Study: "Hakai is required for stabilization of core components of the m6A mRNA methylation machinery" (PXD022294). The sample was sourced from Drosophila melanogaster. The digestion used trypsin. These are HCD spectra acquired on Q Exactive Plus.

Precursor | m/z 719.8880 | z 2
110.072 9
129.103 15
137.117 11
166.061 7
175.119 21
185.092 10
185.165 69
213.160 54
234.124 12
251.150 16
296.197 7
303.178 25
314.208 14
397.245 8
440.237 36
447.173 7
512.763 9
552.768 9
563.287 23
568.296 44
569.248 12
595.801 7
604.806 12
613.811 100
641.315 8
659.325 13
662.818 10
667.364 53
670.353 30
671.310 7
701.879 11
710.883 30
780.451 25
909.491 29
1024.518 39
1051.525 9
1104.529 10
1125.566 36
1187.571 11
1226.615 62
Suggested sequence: VLTTDEIVQHQR, secure
Chemical formula: C61H103N19O21
Mass error: +2.7 ppm
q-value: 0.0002
Protein match: E3 ubiquitin-protein ligase ariadne-1 (ari-1, Q94981)
Location: 51-62
Organism: Drosophila melanogaster
Precursor neutral mass: 1437.761 Da
Stretches of unproven order: none
Assignments:
110.072 9 imm(H)
129.103 15 unknown
137.117 11 unknown
166.061 7 unknown
175.119 21 y1
185.092 10 unknown
185.165 69 a2
213.160 54 b2
234.124 12 unknown
251.150 16 unknown
296.197 7 b3-H2O
303.178 25 y2
314.208 14 b3
397.245 8 b4-H2O
440.237 36 y3
447.173 7 internal TTDE
512.763 9 y8++
552.768 9 unknown
563.287 23 y9++
568.296 44 y4
569.248 12 unknown
595.801 7 unknown
604.806 12 y10-H2O++
613.811 100 y10++
641.315 8 b6-H2O
659.325 13 b6
662.818 10 unknown
667.364 53 y5
670.353 30 y11++
671.310 7 unknown
701.879 11 unknown
710.883 30 parent-H2O++
780.451 25 y6
909.491 29 y7
1024.518 39 y8
1051.525 9 unknown
1104.529 10 unknown
1125.566 36 y9
1187.571 11 unknown
1226.615 62 y10